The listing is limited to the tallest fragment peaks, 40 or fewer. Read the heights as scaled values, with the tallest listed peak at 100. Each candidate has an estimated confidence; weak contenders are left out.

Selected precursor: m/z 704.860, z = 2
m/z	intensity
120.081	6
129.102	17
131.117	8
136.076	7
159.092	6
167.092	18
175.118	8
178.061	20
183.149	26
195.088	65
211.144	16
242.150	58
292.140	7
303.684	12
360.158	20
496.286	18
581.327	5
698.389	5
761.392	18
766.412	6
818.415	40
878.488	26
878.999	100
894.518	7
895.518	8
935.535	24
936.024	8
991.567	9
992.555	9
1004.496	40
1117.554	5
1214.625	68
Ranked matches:
- GHPIWGPAFEAAR 0.99
PTMs: none; Calculated monoisotopic mass: 1407.7048 Da; Backbone bonds with an ion: 6 of 12; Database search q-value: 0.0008; Observed mass: 1407.705 Da; Order not fixed by the main ion series: G1-H2, P7-A12
Interpreted peaks: {"120.081": "immonium F", "159.092": "immonium W", "167.092": "a2", "175.118": "y1", "195.088": "b2", "292.140": "b3", "761.392": "y7", "818.415": "y8", "1004.496": "y9", "1214.625": "y11"}

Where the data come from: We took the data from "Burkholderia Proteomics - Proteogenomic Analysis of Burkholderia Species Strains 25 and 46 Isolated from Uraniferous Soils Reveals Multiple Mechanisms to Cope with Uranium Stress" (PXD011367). The sample was sourced from Burkholderia sp. H5.7(2011). Sample details: strain: SRS-46; genome: SAMN08567954; material: cells; treatment: untreated (no uranium); dose: 0 µM uranium; time: 1 day; medium: 4 M medium with 0.04% yeast extract. Protein digestion was performed with trypsin. The peptides were measured on Q Exactive.